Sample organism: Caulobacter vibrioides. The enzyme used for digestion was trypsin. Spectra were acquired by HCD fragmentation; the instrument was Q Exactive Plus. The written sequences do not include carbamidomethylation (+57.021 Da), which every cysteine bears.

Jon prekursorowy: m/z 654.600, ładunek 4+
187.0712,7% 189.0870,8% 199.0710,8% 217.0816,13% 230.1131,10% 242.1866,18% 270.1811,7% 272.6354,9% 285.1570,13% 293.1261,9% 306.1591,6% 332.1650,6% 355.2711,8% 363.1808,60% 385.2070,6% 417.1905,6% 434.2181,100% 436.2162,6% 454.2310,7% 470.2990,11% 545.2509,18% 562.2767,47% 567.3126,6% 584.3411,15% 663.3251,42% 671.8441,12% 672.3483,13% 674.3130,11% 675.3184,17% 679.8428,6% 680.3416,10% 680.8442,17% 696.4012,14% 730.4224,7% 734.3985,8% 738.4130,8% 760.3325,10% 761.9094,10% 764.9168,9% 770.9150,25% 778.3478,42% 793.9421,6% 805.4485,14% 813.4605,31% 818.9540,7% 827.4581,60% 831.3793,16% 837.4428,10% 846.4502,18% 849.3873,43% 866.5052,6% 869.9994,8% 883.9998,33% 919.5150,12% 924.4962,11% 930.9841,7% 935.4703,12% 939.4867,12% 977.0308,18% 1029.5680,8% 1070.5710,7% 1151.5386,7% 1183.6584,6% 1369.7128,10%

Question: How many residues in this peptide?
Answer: 23 residues in total.

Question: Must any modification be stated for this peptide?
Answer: No reportable modification.

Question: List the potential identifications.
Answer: IKLDNPGWYVRPTLIADTQAGMR
Confidence in the match: 0.99
Next best: nothing close

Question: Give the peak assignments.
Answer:
* 434.22 = y4
* 363.18 = y3
* 827.46 = b14++
* 562.28 = y5
* 849.39 = y8
* 663.33 = y6
* 778.35 = y7
* 884.00 = b15++
* 770.92 = b13++
* 846.45 = y15++
* 977.03 = b17++
* 242.19 = b2
* 545.25 = y5-NH3
* 831.38 = y8-H2O
* 584.34 = b5
* 217.08 = int(DT)
* 939.49 = y16++
* 919.52 = b16++
* 470.30 = b4
* 924.50 = b8
* 760.33 = y7-H2O
* 230.11 = int(TQ)
* 761.91 = b13-H2O++
* 837.44 = y15-H2O++
* 764.92 = y14++
* 189.09 = int(DT-CO)
* 199.07 = int(DT-H2O)
* 738.41 = b7
* 355.27 = b3
* 818.95 = b14-NH3++
* 930.98 = y16-NH3++
* 187.07 = int(AD)
* 454.23 = b8-NH3++
* 417.19 = y4-NH3
* 306.16 = y2
* 567.31 = b5-NH3
* 332.17 = y6++

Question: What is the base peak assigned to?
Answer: The peak at m/z 434.2181 belongs to y4, i.e. the last 4 residues (AGMR), charge 1+.

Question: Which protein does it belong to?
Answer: Alpha-ketoglutaric semialdehyde dehydrogenase xylA (xylA, A0A0H3C801), residues 353 to 375.

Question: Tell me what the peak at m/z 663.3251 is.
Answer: Ion y6 is the peak at m/z 663.3251: the last 6 residues (TQAGMR), charge 1+.